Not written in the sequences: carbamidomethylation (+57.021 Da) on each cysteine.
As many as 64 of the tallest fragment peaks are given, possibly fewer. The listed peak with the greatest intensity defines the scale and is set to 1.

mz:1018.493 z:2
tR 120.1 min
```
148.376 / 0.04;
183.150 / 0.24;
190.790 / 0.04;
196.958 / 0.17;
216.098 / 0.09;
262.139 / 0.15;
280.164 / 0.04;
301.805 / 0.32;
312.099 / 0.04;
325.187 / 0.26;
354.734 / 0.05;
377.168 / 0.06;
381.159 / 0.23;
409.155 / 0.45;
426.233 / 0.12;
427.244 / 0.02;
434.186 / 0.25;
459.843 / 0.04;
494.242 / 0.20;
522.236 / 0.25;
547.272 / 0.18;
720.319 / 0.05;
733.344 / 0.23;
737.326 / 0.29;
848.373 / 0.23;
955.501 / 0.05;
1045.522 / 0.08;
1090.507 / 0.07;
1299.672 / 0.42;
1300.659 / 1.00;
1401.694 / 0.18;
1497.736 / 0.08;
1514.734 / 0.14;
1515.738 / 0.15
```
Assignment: no peptide assigned
Observed mass: 2034.971 Da

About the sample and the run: The sample under study is from Sordaria macrospora. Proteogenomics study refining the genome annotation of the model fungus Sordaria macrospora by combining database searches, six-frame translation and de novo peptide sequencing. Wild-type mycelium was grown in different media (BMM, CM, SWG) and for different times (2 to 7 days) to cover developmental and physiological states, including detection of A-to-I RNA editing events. The peptides come from proteins digested with trypsin.